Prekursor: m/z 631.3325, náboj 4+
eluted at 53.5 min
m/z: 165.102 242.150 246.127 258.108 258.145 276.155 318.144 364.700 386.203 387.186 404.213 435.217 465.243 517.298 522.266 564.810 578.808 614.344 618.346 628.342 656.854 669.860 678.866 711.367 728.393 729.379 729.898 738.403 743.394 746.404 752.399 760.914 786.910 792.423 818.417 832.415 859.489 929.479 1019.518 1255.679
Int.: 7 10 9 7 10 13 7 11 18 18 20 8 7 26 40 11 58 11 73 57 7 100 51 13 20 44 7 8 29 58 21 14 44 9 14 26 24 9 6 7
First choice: MFRPLFHNLVTFC(cam)IQTIQEK
Probability: 99%
Mods: carbamidomethylation on C13
Chemical formula: C116H180N30O29S2
Share of listed intensity explained: 84%
Backbone bonds with an ion: 14 of 19
Order taken from the database: M1-R3, P4-F6, E19-K20
Labelled peaks:
242.150: int(IQ)
258.108: int(QE)
258.145: y2-H2O
276.155: y2
364.700: y6-H2O++
386.203: b9+++
387.186: y3-NH3
404.213: y3
435.217: b3
465.243: b7++
517.298: y4
522.266: b8++
578.808: b9++
618.346: y5
628.342: b10++
669.860: b11-H2O++
678.866: b11++
728.393: y6-H2O
729.379: y6-NH3
743.394: b12-H2O++
746.404: y6
752.399: b12++
792.423: b6
832.415: b13++
859.489: y7
929.479: b7
1019.518: y8
1255.679: b10

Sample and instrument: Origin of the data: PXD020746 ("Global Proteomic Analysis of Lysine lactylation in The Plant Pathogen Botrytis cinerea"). Sample conditions: organism: Botrytis cinerea; strain: B05.10; material: mycelium; genotype: wild type; medium: YEPD; extract: anti-lactyllysine enriched tryptic peptides. Proteins were proteolysed with trypsin. Mass spectrometer: Q Exactive HF. Fragmentation method: HCD.